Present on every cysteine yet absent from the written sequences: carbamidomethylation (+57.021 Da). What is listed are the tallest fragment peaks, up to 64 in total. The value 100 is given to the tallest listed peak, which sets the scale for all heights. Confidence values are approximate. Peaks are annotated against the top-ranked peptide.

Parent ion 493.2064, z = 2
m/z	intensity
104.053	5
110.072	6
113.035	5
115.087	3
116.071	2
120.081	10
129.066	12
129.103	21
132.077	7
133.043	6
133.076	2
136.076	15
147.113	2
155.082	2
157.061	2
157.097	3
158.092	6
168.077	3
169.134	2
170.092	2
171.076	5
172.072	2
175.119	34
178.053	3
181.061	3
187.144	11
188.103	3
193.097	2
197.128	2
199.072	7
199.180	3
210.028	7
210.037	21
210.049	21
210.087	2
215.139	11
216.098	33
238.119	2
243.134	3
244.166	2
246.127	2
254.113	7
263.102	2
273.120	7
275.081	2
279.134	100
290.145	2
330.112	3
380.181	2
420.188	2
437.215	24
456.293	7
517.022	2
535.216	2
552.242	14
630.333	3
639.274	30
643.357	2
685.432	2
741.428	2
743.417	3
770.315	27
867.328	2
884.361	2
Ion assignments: y1 +R 175.12, y2 +D 290.15, y3 +F 437.22, y4 +D 552.24, y5 +S 639.27, y6 +M 770.32, y7 +N 884.36, b2 +TN 216.10, y1-NH3 158.09, y2-NH3 273.12, y3-NH3 420.19, y4-NH3 535.22, y7-NH3 867.33, b2-NH3 199.07, b3-NH3 330.11, a2 188.10, imm. M 104.05, imm. F 120.08
Putative peptide: TNMSDFDR
Assignment confidence: 0.99
Theoretical neutral mass: 984.3971 Da; Precursor error: +1.2 ppm; Share of listed intensity explained: 39%; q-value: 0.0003; Precursor neutral mass: 984.398 Da

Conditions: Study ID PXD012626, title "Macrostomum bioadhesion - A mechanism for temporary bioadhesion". Sample origin: Macrostomum lignano. For digestion, trypsin was used. Mass spectrometer: Q Exactive. Fragmentation method: HCD.